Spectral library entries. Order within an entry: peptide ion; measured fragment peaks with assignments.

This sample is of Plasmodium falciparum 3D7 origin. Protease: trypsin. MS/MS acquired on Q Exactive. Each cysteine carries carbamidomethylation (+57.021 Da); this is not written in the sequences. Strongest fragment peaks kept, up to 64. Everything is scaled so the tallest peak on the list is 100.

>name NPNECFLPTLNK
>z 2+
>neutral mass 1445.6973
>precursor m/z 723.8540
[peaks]
1) 101.07	11.1
2) 102.06	16.1 (imm(E))
3) 110.07	44.1
4) 115.05	9.3
5) 120.08	56.2 (imm(F))
6) 129.07	12.0
7) 129.10	100.0 (y1-H2O)
8) 130.07	22.3
9) 130.09	29.4 (y1-NH3)
10) 132.08	7.6
11) 133.04	22.5 (imm(C(cam)))
12) 136.08	44.8
13) 143.08	6.9
14) 143.12	8.0
15) 147.11	37.8 (y1)
16) 157.06	9.5
17) 157.10	7.0
18) 159.09	45.5
19) 159.11	7.2
20) 167.08	7.1
21) 171.11	10.9 (int. PT-CO)
22) 173.09	8.8
23) 173.13	14.5
24) 175.12	11.9
25) 181.10	12.3 (int. PT-H2O)
26) 183.15	7.3
27) 184.11	14.6 (a2)
28) 195.08	28.4 (b2-NH3)
29) 199.11	12.0 (int. PT)
30) 201.12	9.7
31) 202.08	11.4
32) 212.10	39.6 (b2)
33) 215.14	12.3 (int. TL)
34) 216.10	9.8 (int. NE-CO)
35) 221.13	8.4
36) 226.12	16.2
37) 228.13	8.0 (int. LN)
38) 243.13	7.5
39) 244.09	10.4 (int. NE)
40) 244.17	27.6
41) 261.16	48.8 (y2)
42) 291.11	12.9
43) 292.09	28.7
44) 294.18	10.4 (int. LPT-H2O)
45) 308.11	7.1 (int. CF)
46) 309.12	19.3 (b3-NH3)
47) 312.19	7.0 (int. LPT)
48) 314.13	8.4
49) 326.15	7.9 (b3)
50) 341.15	15.4 (int. PNE)
51) 374.24	15.9 (y3)
52) 426.24	11.9 (int. PTLN)
53) 437.15	6.9 (int. ECF)
54) 455.19	8.8 (b4)
55) 475.29	8.0 (y4)
56) 539.16	11.8
57) 554.33	11.7 (y5-H2O)
58) 557.29	8.6
59) 572.34	92.0 (y5)
60) 685.42	19.1 (y6)
61) 832.49	13.7 (y7)
62) 992.52	17.3 (y8)
63) 1121.57	14.3 (y9)
64) 1235.61	7.5 (y10)
ID confidence: 99%

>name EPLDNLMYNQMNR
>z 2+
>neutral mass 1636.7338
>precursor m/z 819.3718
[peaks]
1) 120.08	28.8
2) 129.10	32.1
3) 130.07	7.4
4) 130.09	7.9
5) 136.08	40.2 (imm(Y))
6) 147.11	13.2
7) 159.09	17.1
8) 173.13	8.5
9) 175.12	30.2 (y1)
10) 181.10	21.3
11) 183.11	13.8
12) 183.15	10.6 (int. PL-CO)
13) 199.11	21.2 (a2)
14) 200.14	8.8 (int. NL-CO)
15) 202.08	13.8 (int. DN-CO)
16) 209.09	24.6 (b2-H2O)
17) 211.11	5.0
18) 211.14	6.0 (int. PL)
19) 215.14	5.1
20) 216.10	6.6
21) 226.08	5.0
22) 227.10	13.1 (b2)
23) 228.13	16.9 (int. NL)
24) 230.08	15.6 (int. DN)
25) 243.11	6.8 (int. NQ)
26) 255.11	5.0
27) 270.14	5.2
28) 272.14	6.9 (y2-NH3)
29) 278.11	5.3 (int. YN)
30) 289.16	10.8 (y2)
31) 294.18	17.0
32) 297.16	13.0
33) 315.17	16.2
34) 322.18	7.6 (b3-H2O)
35) 325.15	7.5
36) 342.13	10.8
37) 343.16	23.9 (int. LDN)
38) 391.20	10.9
39) 420.20	12.7 (y3)
40) 437.20	22.7 (b4-H2O)
41) 506.23	10.5
42) 523.25	5.2
43) 533.24	9.4
44) 548.26	10.7 (y4)
45) 551.25	26.4 (b5-H2O)
46) 601.30	5.0
47) 616.33	8.1
48) 619.31	10.0
49) 645.28	7.8 (y5-NH3)
50) 662.30	37.3 (y5)
51) 664.33	44.5 (b6-H2O)
52) 808.34	9.1 (y6-NH3)
53) 825.37	89.3 (y6)
54) 861.45	13.5
55) 875.47	5.1
56) 939.38	7.9 (y7-NH3)
57) 956.41	100.0 (y7)
58) 966.39	9.4
59) 1069.50	25.4 (y8)
60) 1166.51	6.7 (y9-NH3)
61) 1183.54	32.6 (y9)
62) 1281.54	5.8 (y10-NH3)
63) 1298.56	29.7 (y10)
64) 1411.65	16.3 (y11)
ID confidence: 99%

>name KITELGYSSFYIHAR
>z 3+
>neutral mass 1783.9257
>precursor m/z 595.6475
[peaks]
1) 129.07	6.4
2) 129.10	75.0
3) 130.07	17.2
4) 130.09	15.2
5) 132.08	6.0
6) 136.08	100.0 (imm(Y))
7) 147.11	18.7
8) 157.06	11.0
9) 159.09	30.0
10) 159.11	5.1
11) 170.06	9.3
12) 175.09	4.7
13) 175.12	28.3 (y1)
14) 183.11	9.2
15) 185.06	7.0
16) 187.14	5.5 (int. IT-CO)
17) 197.13	6.6 (int. IT-H2O)
18) 197.16	10.4
19) 200.14	12.5
20) 202.08	13.9
21) 207.11	7.8
22) 209.10	6.5 (int. HA)
23) 215.14	8.3 (int. IT)
24) 216.10	4.7
25) 221.13	12.6
26) 223.11	10.4 (int. YS-CO)
27) 223.16	5.4 (int. IH-CO)
28) 228.13	6.3
29) 231.10	20.1 (int. TE)
30) 239.11	4.8
31) 242.19	4.6 (b2)
32) 246.16	17.9 (y2)
33) 251.10	5.8 (int. YS)
34) 251.15	11.7 (int. IH)
35) 258.15	6.8
36) 267.12	8.7
37) 283.14	6.6
38) 316.13	4.9
39) 326.17	6.9 (int. ITE-H2O)
40) 344.18	6.9 (int. ITE)
41) 363.20	4.9
42) 366.19	11.6 (y3-NH3)
43) 377.20	7.5
44) 383.21	56.3 (y3)
45) 391.23	10.0
46) 401.20	6.3 (int. TELG)
47) 414.21	4.5 (int. YIH)
48) 472.28	4.7 (b4)
49) 496.30	46.7 (y4)
50) 514.26	5.2
51) 627.38	5.0
52) 642.38	15.7 (b6)
53) 659.36	59.2 (y5)
54) 676.33	6.2
55) 805.44	5.4 (b7)
56) 806.43	28.7 (y6)
57) 893.46	23.5 (y7)
58) 961.50	6.1 (b9-H2O)
59) 980.50	31.6 (y8)
60) 995.52	9.9
61) 1143.56	5.9 (y9)
62) 1200.58	16.8 (y10)
63) 1313.67	5.2 (y11)
64) 1411.65	4.6
ID confidence: 99%

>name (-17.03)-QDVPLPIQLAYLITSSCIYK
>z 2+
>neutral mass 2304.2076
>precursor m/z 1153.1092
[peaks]
1) 183.15	90.1 (int. PL-CO)
2) 211.14	41.6 (int. PL)
3) 214.15	2.5 (int. IQ-CO)
4) 228.17	7.1
5) 242.15	13.2 (int. IQ)
6) 249.16	2.7
7) 274.12	2.6 (int. CI)
8) 298.14	2.5 (a3)
9) 308.20	8.9 (int. PLP)
10) 310.18	21.2 (y2)
11) 313.19	10.9 (int. QLA)
12) 317.09	2.5
13) 326.13	3.5 (b3)
14) 339.20	100.0 (int. PIQ)
15) 348.19	10.4 (int. LAY)
16) 361.15	2.5 (int. SCI)
17) 393.28	2.9
18) 395.19	18.1 (a4)
19) 410.24	6.6
20) 418.14	2.6
21) 421.28	10.6 (int. PLPI)
22) 423.19	82.9 (b4)
23) 423.26	7.1 (y3)
24) 424.29	6.3
25) 433.28	2.5
26) 436.15	2.6 (int. TSSC)
27) 452.29	34.1 (int. LPIQ)
28) 459.22	7.0
29) 461.28	8.3 (int. LAYL)
30) 476.25	2.9 (int. QLAY)
31) 495.33	6.7
32) 508.28	17.3 (a5)
33) 523.32	35.0 (int. PIQLA)
34) 531.22	2.7
35) 536.27	24.7 (b5)
36) 549.23	3.0
37) 549.34	13.0 (int. PLPIQ)
38) 574.36	2.8
39) 583.29	14.9 (y4)
40) 589.33	3.7
41) 633.32	6.9 (b6)
42) 634.43	2.5
43) 662.32	2.5
44) 662.43	4.5 (int. PLPIQL)
45) 670.32	12.5 (y5)
46) 685.39	3.1
47) 686.38	27.4 (int. PIQLAY)
48) 733.46	7.0
49) 746.41	2.6 (b7)
50) 757.35	21.1 (y6)
51) 799.47	12.8
52) 858.40	50.3 (y7)
53) 896.52	3.1
54) 912.55	5.7
55) 971.48	43.1 (y8)
56) 987.55	8.4 (b9)
57) 1084.57	30.2 (y9)
58) 1247.63	41.8 (y10)
59) 1318.67	40.1 (y11)
60) 1431.75	22.3 (y12)
61) 1542.79	10.5 (y13-NH3)
62) 1559.81	22.5 (y13)
63) 1672.90	2.9 (y14)
64) 1769.94	32.9 (y15)
ID confidence: 99%

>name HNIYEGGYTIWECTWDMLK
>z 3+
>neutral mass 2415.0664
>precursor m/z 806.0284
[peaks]
1) 169.13	10.8
2) 170.06	19.9
3) 183.15	16.2
4) 187.14	14.5
5) 193.10	20.2
6) 200.14	9.6 (int. NI-CO)
7) 207.09	9.6
8) 211.14	16.8
9) 216.10	13.1
10) 227.10	18.4
11) 228.13	11.1 (int. NI)
12) 235.08	11.3 (b2-NH3)
13) 244.17	21.4
14) 247.07	9.7 (int. DM)
15) 247.11	19.1 (int. YT-H2O)
16) 252.11	64.6 (b2)
17) 260.20	26.8 (y2)
18) 262.09	13.3 (int. CT)
19) 265.12	10.1 (int. YT)
20) 288.13	16.5 (int. TW)
21) 299.10	14.9
22) 302.11	16.7 (int. WD)
23) 304.13	9.8
24) 308.16	22.3
25) 310.21	10.2
26) 316.13	24.2 (int. WE)
27) 347.18	31.8 (b3-H2O)
28) 361.15	14.5
29) 365.19	49.2 (b3)
30) 391.20	11.1 (int. NIY)
31) 391.24	34.8 (y3)
32) 403.16	24.1 (int. TWD)
33) 421.24	19.8
34) 433.15	10.0 (int. WDM)
35) 476.16	9.6 (int. WEC)
36) 499.23	10.9
37) 506.26	44.1 (y4)
38) 528.26	28.3 (b4)
39) 563.19	29.0 (int. CTWD)
40) 657.30	37.9 (b5)
41) 674.22	10.0
42) 692.34	32.0 (y5)
43) 714.32	22.7 (b6)
44) 743.35	10.0 (a7)
45) 753.33	12.5 (b7-H2O)
46) 771.34	77.2 (b7)
47) 793.39	31.1 (y6)
48) 906.41	20.4 (a8)
49) 934.40	47.9 (b8)
50) 953.42	55.9 (y7)
51) 989.45	9.9
52) 992.49	20.0
53) 1017.44	100.0 (b9-H2O)
54) 1035.45	69.3 (b9)
55) 1064.45	13.9 (y8-H2O)
56) 1082.46	57.4 (y8)
57) 1091.56	18.4
58) 1102.53	12.7
59) 1120.54	10.1 (a10)
60) 1130.52	20.5 (b10-H2O)
61) 1144.68	14.2
62) 1148.54	33.5 (b10)
63) 1268.54	69.8 (y9)
64) 1381.62	10.4 (y10)
ID confidence: 99%